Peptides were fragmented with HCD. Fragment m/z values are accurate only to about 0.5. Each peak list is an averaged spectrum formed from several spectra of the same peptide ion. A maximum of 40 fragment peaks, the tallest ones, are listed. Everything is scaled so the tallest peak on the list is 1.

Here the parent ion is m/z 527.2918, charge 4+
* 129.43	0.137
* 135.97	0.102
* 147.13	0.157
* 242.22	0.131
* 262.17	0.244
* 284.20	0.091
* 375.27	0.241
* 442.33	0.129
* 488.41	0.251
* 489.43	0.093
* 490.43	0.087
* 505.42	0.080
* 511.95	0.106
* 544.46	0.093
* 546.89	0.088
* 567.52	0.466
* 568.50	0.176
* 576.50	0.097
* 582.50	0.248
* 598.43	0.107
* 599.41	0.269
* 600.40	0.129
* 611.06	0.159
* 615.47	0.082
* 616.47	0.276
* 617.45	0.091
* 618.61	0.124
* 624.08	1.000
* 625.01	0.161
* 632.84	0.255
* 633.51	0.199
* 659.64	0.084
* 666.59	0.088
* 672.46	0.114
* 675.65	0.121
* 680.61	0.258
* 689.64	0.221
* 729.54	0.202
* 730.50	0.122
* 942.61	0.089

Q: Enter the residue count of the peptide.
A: 20 amino acid residues.

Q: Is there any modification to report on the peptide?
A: The answer is no.

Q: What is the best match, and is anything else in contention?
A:
1) IPDAIHHHGGGATLLQILDK	confident

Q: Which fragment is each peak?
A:
y1 147.13
y2 262.17
y3 375.27
y4 488.41
y4 iso1 489.43
b11++ 546.89
b12++ 582.50
y5-H2O 598.43
y5-NH3 599.41
y5-NH3 iso1 600.40
y5 616.47
y5 iso1 617.45
b13-H2O++ 624.08
b13++ or y18+++ 632.84
b14-H2O++ 680.61
b14++ 689.64
y6 729.54

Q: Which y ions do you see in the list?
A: y1, y2, y3, y4, y5 and y6.

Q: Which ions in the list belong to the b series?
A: b11, b12 and b14.

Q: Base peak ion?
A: That's b13-H2O++ at m/z 624.08, in other words the first 13 residues (IPDAIHHHGGGAT), charge 2+ after loss of water.

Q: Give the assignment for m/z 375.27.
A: That peak, m/z 375.27, is y3: the last 3 residues (LDK), charge 1+.